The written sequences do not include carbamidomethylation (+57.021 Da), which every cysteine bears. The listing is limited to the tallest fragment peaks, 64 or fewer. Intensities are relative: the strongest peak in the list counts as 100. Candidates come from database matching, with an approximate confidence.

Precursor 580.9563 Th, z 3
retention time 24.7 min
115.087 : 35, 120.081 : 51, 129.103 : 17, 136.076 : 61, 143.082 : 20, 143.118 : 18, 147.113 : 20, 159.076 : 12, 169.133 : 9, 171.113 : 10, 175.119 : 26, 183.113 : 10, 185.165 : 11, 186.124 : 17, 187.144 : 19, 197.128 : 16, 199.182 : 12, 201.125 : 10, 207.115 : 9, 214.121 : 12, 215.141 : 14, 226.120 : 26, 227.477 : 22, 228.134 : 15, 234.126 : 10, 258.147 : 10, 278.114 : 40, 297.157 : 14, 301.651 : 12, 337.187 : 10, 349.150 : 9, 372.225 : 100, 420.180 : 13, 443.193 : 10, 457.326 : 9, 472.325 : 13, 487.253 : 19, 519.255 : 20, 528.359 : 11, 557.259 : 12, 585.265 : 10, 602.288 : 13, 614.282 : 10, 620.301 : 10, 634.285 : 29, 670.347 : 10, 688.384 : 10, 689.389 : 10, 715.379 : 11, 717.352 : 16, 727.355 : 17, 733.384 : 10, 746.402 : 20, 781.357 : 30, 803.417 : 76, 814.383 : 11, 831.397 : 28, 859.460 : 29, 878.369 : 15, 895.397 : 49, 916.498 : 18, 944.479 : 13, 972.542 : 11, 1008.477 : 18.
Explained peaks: 115.09 -> a2; 120.08 -> immonium F; 129.10 -> y1-H2O; 136.08 -> immonium Y; 143.08 -> b2; 147.11 -> y1; 183.11 -> int(VT-H2O); 201.13 -> int(VT); 226.12 -> int(PQ); 228.13 -> int(LN); 258.15 -> y2-NH3; 278.11 -> int(YN); 349.15 -> int(AYN); 372.23 -> y3; 420.18 -> b4; 487.25 -> y4; 519.26 -> b5; 602.29 -> b6-H2O; 620.30 -> b6; 634.29 -> y5; 715.38 -> b7-H2O; 717.35 -> y6-CH4SO; 733.38 -> b7; 781.36 -> y6; 831.40 -> y7-CH4SO; 878.37 -> y7-NH3; 895.40 -> y7; 944.48 -> y8-CH4SO; 1008.48 -> y8
Plausible peptides:
#1 AAYNVTLLNFM(ox)DPQK (confidence 99%)
Modified residues: oxidation on M11; Calculated monoisotopic mass: 1739.8553 Da; Precursor mass error: -4.7 ppm; Share of listed intensity explained: 57%; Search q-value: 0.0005; From protein: Alpha-ketoglutarate-dependent dioxygenase FTO (FTO, Q9C0B1); Organism: Homo sapiens; Precursor neutral mass: 1739.847 Da

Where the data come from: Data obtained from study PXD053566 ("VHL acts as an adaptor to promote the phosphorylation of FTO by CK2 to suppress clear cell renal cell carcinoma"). Source species: Homo sapiens. The peptides come from proteins digested with trypsin. Instrument: Q Exactive HF (fragmentation by HCD).